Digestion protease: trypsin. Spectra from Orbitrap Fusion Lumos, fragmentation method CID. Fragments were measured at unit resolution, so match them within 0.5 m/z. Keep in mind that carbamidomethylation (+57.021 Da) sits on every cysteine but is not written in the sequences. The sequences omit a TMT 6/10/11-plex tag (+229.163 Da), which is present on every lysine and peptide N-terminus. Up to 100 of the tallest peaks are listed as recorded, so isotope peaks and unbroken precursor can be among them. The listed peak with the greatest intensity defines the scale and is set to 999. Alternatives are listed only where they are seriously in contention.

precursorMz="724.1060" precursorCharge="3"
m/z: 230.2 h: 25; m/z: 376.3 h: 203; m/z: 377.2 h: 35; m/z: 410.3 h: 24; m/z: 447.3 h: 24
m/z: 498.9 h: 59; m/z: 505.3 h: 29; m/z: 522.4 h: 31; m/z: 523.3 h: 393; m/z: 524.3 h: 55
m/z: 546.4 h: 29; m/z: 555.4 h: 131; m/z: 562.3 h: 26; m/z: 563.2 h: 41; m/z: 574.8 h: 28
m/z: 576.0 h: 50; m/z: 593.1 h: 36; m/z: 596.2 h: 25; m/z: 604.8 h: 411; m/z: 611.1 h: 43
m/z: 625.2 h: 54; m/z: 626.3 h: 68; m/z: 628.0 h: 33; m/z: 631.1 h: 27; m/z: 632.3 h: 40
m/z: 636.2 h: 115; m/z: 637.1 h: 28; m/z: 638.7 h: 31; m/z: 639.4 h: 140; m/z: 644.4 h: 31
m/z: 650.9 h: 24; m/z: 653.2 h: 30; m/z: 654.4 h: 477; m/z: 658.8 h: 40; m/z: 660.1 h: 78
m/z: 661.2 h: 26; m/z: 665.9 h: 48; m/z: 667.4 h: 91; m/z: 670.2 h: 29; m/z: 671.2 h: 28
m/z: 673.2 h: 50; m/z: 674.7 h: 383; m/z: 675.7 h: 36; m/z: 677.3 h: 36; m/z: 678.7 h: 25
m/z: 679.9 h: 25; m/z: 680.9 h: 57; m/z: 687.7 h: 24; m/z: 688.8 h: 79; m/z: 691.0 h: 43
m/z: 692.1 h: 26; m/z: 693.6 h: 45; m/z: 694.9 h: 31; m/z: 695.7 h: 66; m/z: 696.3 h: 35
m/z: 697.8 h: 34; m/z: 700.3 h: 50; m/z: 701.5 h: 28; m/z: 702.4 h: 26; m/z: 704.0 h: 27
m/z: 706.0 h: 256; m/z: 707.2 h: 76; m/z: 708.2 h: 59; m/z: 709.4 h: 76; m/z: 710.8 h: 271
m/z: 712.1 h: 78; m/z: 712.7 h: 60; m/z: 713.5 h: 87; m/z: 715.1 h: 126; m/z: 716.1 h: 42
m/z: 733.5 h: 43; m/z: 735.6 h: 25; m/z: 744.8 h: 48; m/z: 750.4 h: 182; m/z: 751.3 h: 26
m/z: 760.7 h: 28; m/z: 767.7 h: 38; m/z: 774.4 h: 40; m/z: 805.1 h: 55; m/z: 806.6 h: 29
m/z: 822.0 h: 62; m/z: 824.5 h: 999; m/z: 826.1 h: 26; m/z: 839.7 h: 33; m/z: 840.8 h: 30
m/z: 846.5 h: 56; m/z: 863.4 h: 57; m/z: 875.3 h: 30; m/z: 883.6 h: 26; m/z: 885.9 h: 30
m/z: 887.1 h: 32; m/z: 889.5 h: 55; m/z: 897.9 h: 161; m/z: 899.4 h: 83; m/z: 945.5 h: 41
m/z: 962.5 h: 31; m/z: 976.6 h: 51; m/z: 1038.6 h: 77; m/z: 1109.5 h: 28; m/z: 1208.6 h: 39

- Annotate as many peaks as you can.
  824.5  b13++
654.4  b10++
604.8  b9++
523.3  y2+
710.8  b11++
376.3  y1+
750.4  y4+
897.9  b14++
555.4  b8++
636.2  y3+
899.4  b6+
524.3  y2+ isotope
1208.6  b9+
377.2  y1+ isotope
962.5  y6+
1109.5  b8+
637.1  y3+ isotope
751.3  y4+ isotope

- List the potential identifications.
    AQENLNPLVVLNLFK, confident